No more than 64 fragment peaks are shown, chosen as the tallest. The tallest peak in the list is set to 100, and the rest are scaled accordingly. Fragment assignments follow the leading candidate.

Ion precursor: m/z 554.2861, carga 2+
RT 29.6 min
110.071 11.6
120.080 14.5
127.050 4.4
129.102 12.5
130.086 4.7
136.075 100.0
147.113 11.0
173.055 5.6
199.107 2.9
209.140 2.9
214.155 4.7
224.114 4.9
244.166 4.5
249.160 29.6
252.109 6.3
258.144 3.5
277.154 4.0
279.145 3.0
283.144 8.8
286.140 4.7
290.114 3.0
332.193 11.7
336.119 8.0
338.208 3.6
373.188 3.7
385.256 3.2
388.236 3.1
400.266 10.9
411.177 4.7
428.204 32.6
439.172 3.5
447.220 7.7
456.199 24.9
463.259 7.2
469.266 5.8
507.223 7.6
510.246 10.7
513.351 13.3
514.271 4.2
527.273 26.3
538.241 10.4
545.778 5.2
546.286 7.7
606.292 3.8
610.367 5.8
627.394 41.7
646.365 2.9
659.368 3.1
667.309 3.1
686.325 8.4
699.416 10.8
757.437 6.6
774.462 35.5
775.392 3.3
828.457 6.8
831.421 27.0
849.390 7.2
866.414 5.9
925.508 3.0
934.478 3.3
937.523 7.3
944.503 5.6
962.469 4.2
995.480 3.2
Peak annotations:
129.102,y1-H2O
130.086,y1-NH3
136.075,imm Y
147.113,y1
249.160,a2
258.144,y2-NH3
277.154,b2
286.140,internal LGD
332.193,y3
447.220,y4
545.778,p-NH3^2+
546.286,y5
659.368,y6
831.421,y8
944.503,y9
Putative IDs:
1. YLGDIVDGQK, firm
Molecular formula: C49H78N12O17
Theoretical neutral mass: 1106.5608 Da
Mass error: -2.8 ppm
Taxon: Flavobacterium johnsoniae
Order not shown by the fragments: G3-D4, G8-Q9

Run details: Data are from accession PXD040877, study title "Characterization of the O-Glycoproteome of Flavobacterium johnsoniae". This one is from Flavobacterium johnsoniae UW101. The sample: strain: UW101; extract: SDS-PAGE gel bands, trypsin digest. The peptides result from digestion with trypsin. What were the spectra measured on? Orbitrap Fusion Lumos.